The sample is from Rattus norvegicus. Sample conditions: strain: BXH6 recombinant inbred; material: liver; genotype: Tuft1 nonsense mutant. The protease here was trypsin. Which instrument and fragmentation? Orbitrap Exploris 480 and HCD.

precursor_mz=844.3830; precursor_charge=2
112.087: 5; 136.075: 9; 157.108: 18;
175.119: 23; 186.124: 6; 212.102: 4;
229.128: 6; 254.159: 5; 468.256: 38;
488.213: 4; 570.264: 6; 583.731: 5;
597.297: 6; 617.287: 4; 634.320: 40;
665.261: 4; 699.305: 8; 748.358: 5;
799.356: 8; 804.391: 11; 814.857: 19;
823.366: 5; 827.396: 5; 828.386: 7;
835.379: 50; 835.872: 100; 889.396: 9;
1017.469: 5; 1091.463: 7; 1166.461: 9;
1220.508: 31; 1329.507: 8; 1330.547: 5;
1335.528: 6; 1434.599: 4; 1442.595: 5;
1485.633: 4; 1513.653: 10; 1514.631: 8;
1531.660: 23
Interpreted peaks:
y1	175.119
y6	799.356
y8	1091.463
y9	1220.508
y10	1335.528
y11	1434.599
y12	1531.660
b2	254.159
b4	468.256
b5	597.297
b7	889.396
b8	1017.469
b9	1166.461
b9++	583.731
b10	1329.507
b10++	665.261
b11	1442.595
b12	1513.653
y1-H2O	157.108
y2-NH3	229.128
y12-NH3	1514.631
p-H2O++	835.379
p-NH3++	835.872
R-NH3 immonium	112.087
Y immonium	136.075
ID: RPVDEYEQC[Methylthio]YLAR, probability 0.99
Monoisotopic mass: 1686.7494 Da
Precursor error: +1.2 ppm
Bonds covered: 11 of 12
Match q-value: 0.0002
Neutral mass: 1686.751 Da
Residues the ladder does not order: Y6-E7